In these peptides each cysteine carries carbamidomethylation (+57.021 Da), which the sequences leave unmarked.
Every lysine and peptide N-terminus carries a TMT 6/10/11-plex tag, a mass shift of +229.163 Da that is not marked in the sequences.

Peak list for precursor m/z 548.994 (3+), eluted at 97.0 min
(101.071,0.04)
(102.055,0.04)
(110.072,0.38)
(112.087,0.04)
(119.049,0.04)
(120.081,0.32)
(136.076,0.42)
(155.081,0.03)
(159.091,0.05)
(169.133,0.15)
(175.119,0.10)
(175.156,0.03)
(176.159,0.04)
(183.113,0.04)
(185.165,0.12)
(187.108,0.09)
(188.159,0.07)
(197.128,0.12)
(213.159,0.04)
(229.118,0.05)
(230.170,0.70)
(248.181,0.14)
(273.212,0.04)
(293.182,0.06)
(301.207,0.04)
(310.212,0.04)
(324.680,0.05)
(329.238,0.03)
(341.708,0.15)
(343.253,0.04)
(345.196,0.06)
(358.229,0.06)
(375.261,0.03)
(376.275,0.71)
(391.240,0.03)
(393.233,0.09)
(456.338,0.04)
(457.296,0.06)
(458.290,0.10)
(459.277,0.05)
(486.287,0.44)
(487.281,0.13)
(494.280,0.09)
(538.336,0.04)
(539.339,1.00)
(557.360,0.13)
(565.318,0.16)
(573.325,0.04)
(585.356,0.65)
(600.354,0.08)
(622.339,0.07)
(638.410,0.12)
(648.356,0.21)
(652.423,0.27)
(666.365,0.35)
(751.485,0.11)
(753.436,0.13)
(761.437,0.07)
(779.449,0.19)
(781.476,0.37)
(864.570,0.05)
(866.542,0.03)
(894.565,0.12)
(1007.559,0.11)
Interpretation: YTATLLDVYK
ID confidence: confident
PTMs: only the fixed ones
Calculated monoisotopic mass: 1643.9540 Da
Observed mass: 1643.960 Da
Order not fixed by the main ion series: none
What each peak is: 136.076 (Y immonium), 230.170 (tag ion), 376.275 (y1+), 393.233 (b1+), 494.280 (b2+), 539.339 (y2+), 565.318 (b3+), 638.410 (y3+), 648.356 (b4-H2O+), 666.365 (b4+), 753.436 (y4+), 761.437 (b5-H2O+), 779.449 (b5+), 1007.559 (b7+)
Looks chimeric with: AGQVPVLVIYK, charge 3, m/z 549.02; its peaks: 358.229 (b2+), 486.287 (b3+), 585.356 (b4+), 652.423 (y3+), 781.476 (b6+), 864.570 (y5+), 894.565 (b7+)

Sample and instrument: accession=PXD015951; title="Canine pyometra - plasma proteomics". The sample was taken from Canis lupus familiaris. Plasma proteome profiles of dogs with pyometra, a uterine inflammatory disease from secondary bacterial infection, were compared with clinically healthy dogs. Six healthy and six affected bitches were analysed with TMT sixplex labelling, with a pooled internal standard in each set. Lithium-heparin plasma; BCA, reduction (DTT), alkylation (IAA), acetone precipitation, trypsin digestion; TMT sixplex labelling with pooled internal standard at 126; nanoLC C18 50 cm, 120 min gradient; Q Exactive Plus DDA Top8 positive mode, HCD. The sample: material: blood plasma. Digestion: trypsin. Data acquired on Q Exactive Plus.